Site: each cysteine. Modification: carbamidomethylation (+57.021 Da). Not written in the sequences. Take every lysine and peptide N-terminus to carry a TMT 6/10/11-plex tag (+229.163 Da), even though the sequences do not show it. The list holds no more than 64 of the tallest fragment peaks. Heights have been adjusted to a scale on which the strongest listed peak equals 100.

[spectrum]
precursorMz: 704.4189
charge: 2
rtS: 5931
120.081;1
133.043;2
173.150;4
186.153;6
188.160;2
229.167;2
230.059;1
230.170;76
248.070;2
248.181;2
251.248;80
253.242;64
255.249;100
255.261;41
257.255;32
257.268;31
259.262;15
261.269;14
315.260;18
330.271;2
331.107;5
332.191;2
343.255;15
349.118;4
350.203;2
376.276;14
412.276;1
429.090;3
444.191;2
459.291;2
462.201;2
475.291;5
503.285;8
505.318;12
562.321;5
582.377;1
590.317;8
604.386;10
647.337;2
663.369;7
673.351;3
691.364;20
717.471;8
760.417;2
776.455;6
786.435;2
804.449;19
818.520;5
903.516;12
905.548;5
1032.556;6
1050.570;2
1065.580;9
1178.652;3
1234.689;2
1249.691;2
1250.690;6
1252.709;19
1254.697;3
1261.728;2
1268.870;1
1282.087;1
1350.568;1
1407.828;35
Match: ICSTLVEK
Certainty: 99%
Elemental formula: C56[13C]8H112N12[15N]2O18S
Calculated mass: 1406.8209 Da
Mass error: +1.7 ppm
Intensity explained: 41%
Cleavages seen: 7 of 7
Measured neutral mass: 1406.823 Da
What each peak is: 133.043 -> imm. C(cam) | 230.170 -> intact tag | 315.260 -> a1 | 331.107 -> internal-CST-H2O | 343.255 -> b1 | 349.118 -> internal-CST | 376.276 -> y1 | 462.201 -> internal-CSTL | 475.291 -> a2 | 503.285 -> b2 | 505.318 -> y2 | 562.321 -> a3 | 590.317 -> b3 | 604.386 -> y3 | 663.369 -> a4 | 673.351 -> b4-H2O | 691.364 -> b4 | 717.471 -> y4 | 776.455 -> a5 | 786.435 -> b5-H2O | 804.449 -> b5 | 818.520 -> y5 | 903.516 -> b6 | 905.548 -> y6 | 1032.556 -> b7 | 1065.580 -> y7 | 1407.828 -> precursor

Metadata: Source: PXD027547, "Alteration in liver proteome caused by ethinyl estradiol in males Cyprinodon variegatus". The material is from Cyprinodon variegatus. Experimental condition: run type: fraction series; material: liver; sex: male; TMT mix: 5 ethinyl estradiol 100 ng/L pools and 5 solvent control (DMSO) pools; time: 7 days exposure. Proteolysis was carried out with trypsin. These spectra were measured on LTQ Orbitrap Elite.